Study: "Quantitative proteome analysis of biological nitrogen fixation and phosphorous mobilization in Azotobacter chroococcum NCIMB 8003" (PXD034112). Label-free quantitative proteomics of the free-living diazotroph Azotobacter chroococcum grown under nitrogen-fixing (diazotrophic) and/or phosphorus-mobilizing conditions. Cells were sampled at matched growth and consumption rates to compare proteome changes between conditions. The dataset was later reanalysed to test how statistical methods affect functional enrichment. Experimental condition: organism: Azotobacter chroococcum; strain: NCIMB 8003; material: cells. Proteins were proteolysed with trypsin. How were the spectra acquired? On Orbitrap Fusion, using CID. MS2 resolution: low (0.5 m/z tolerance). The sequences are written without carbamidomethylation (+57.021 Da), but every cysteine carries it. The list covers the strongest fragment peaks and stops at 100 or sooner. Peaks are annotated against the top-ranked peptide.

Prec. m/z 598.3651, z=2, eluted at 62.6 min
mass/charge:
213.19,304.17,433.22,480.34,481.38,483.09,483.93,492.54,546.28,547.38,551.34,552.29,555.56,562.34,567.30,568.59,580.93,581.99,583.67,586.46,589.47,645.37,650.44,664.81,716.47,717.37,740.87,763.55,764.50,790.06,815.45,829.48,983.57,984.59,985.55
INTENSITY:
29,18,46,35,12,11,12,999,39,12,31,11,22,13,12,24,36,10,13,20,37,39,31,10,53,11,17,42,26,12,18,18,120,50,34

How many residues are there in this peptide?
11 amino acid residues.

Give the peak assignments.
y2 304.17, y3 433.22, y4 546.28, y5 645.37, y6 716.47, y9 983.57, y9²⁺ 492.54, b2 213.19, b5 480.34, b6 551.34, b7 650.44, b8 763.55, precursor-H2O²⁺ 589.47, b5 M+1 481.38, y4 M+1 547.38, b6 M+1 552.29, y6 M+1 717.37, b8 M+1 764.50, y9 M+1 984.59

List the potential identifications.
VLPAVAVLEER, probability 0.99